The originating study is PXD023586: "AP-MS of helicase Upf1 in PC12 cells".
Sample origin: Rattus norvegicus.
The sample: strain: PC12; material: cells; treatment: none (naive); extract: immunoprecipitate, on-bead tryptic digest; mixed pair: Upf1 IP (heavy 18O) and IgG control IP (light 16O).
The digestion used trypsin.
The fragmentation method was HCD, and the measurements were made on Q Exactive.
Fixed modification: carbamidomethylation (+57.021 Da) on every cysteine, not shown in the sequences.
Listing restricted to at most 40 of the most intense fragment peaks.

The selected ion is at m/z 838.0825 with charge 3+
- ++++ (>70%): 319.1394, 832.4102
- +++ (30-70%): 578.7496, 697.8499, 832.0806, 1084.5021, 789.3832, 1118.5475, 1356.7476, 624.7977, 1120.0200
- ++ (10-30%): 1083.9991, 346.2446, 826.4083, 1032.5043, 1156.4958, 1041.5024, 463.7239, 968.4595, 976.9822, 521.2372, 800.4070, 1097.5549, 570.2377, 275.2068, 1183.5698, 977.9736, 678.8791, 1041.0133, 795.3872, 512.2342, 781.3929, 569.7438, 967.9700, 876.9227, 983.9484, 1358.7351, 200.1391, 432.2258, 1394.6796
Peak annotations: -
Top candidate: no reliable match
Observed mass: 2511.226 Da